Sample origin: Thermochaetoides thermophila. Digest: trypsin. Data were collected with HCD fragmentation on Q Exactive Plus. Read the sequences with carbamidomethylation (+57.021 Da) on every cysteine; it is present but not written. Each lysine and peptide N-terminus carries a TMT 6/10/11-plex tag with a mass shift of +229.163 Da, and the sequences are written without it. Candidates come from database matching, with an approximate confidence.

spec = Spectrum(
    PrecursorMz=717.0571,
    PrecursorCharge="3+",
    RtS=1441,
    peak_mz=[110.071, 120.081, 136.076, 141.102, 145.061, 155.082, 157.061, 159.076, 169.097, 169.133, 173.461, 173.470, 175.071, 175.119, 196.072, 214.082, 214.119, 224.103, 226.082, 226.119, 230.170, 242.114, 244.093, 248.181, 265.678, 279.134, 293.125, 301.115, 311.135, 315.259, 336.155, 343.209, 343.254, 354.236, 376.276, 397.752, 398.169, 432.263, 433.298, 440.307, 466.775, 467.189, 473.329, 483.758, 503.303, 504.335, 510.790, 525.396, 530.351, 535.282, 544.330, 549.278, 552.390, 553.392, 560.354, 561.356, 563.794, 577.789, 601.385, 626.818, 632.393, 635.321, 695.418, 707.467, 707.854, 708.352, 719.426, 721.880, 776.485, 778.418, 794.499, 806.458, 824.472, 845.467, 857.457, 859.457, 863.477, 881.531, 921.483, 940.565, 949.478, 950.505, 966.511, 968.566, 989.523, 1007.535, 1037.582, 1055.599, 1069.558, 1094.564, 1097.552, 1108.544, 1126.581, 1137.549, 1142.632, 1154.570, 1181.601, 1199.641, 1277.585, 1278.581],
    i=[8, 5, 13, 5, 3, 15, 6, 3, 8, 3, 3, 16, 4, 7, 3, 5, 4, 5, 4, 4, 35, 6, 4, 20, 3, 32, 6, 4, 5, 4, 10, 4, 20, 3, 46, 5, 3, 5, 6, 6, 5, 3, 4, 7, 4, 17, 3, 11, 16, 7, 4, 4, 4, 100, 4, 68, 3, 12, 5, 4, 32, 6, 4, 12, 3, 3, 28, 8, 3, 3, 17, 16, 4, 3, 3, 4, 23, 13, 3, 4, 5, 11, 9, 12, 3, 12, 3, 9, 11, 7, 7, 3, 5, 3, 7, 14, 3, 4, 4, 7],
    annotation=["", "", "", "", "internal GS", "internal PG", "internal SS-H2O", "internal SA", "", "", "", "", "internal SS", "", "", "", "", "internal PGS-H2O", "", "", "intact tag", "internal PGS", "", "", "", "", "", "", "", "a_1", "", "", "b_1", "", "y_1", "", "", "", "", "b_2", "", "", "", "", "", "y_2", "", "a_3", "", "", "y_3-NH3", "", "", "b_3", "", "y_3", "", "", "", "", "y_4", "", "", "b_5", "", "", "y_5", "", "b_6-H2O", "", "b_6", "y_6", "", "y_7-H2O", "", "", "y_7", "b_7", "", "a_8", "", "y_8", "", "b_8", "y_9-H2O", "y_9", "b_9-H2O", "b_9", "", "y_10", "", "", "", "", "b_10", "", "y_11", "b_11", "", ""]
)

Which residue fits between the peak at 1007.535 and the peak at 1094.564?
Subtraction gives 87.029, which matches the residue mass of serine (S) (87.032).

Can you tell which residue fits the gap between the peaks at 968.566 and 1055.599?
Here the gap is 87.033, a match for serine (S) with its residue mass of 87.032.

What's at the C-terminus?
That is lysine (K).

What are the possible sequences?
LPLPGSSSSSGSGSSAGQK
P(correct): 99%

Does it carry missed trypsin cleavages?
No missed cleavages.

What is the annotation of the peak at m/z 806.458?
The peak at m/z 806.458 comes from y_6, that is, the last 6 residues (SSAGQK), charge 1+.